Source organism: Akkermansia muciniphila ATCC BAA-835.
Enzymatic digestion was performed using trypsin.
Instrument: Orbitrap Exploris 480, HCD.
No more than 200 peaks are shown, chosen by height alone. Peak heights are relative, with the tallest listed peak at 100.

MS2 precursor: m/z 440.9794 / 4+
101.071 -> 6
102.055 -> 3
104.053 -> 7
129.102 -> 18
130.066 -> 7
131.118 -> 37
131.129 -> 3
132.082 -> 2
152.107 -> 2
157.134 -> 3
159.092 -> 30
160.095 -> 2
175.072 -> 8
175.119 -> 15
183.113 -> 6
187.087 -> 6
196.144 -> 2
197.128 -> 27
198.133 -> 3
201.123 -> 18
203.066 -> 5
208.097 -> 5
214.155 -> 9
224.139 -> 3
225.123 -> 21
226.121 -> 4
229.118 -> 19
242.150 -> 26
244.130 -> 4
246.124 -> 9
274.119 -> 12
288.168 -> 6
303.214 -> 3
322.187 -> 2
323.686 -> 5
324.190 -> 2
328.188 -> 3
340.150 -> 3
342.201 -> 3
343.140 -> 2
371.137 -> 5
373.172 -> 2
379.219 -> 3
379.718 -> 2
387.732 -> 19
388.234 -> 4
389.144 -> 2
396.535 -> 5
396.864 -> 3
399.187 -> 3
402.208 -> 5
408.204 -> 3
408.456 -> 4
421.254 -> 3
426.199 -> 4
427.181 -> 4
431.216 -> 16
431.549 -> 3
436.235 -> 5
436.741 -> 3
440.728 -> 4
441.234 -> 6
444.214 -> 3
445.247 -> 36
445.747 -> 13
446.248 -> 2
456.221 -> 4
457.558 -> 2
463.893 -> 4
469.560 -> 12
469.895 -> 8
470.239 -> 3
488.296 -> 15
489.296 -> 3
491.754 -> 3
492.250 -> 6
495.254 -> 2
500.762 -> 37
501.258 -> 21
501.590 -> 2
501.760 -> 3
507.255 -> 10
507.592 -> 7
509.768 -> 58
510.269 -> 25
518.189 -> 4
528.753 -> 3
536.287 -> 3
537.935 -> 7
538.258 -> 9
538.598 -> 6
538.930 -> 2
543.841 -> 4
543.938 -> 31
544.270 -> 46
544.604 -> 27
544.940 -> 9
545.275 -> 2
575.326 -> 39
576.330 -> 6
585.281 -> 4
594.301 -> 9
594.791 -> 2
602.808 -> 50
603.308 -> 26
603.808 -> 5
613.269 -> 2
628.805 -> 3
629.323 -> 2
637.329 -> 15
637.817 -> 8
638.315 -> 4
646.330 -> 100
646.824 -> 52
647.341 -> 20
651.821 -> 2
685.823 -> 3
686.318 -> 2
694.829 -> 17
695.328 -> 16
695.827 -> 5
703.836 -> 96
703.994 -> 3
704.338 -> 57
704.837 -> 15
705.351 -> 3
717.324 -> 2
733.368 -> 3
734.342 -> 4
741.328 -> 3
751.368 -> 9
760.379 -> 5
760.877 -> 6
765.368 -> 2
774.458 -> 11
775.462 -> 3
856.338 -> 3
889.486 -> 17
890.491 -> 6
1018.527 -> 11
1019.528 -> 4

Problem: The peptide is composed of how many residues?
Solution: 15 amino acid residues.

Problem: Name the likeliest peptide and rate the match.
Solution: LQLDSWEDKASGQKR
Confidence: 0.99

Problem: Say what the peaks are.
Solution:
* 703.836 = y12++
* 509.768 = y9++
* 704.338 = y12++ isotope
* 602.808 = y10++
* 575.326 = y5
* 500.762 = y9-H2O++
* 445.247 = y8++
* 159.092 = imm W
* 242.150 = b2
* 603.308 = y10++ isotope
* 510.269 = y9++ isotope
* 225.123 = b2-NH3
* 229.118 = int. LD
* 387.732 = y7++
* 201.123 = int. LD-CO
* 889.486 = y8
* 694.829 = y12-H2O++
* 695.328 = y12-H2O++ isotope
* 431.216 = y11+++
* 488.296 = y4
* 704.837 = y12++ 2nd isotope
* 175.119 = y1
* 445.747 = y8++ isotope
* 274.119 = int. SW
* 469.560 = y12+++
* 774.458 = y7
* 1018.527 = y9
* 507.255 = y13+++
* 751.368 = y13-H2O++
* 214.155 = a2
* 246.124 = int. SW-CO
* 175.072 = int. DS-CO
* 469.895 = y12+++ isotope
* 507.592 = y13+++ isotope
* 101.071 = imm Q
* 576.330 = y5 isotope
* 288.168 = y5++
* 890.491 = y8 isotope
* 760.877 = y13++ isotope
* 760.379 = y13++
* 695.827 = y12-H2O++ 2nd isotope
* 402.208 = y10+++
* 323.686 = y6++
* 203.066 = int. DS
* 603.808 = y10++ 2nd isotope
* 371.137 = int. DSW-H2O
* 518.189 = int. DSWE
* 1019.528 = y9 isotope
* 388.234 = y7++ isotope
* 585.281 = b10-NH3++
* 244.130 = int. DK
* 775.462 = y7 isotope
* 489.296 = y4 isotope
* 303.214 = y2
* 431.549 = y11+++ isotope
* 379.219 = y7-NH3++
* 102.055 = imm E
* 224.139 = b2-H2O
* 160.095 = imm W isotope
* 373.172 = int. EDK
* 389.144 = int. DSW
* 324.190 = y6++ isotope
* 379.718 = y7-NH3++ isotope
* 446.248 = y8++ 2nd isotope

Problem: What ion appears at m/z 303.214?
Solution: Peak m/z 303.214 -> y2: the last 2 residues (KR), charge 1+.

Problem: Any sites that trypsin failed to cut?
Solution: It contains 2, located after K9 and K14.

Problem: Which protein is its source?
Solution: Single-stranded DNA-binding protein (Amuc_1863, B2UN66), residues 81 to 95.

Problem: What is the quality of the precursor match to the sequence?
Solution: Taking 440.9786 as the calculated m/z, the error equals +1.8 ppm.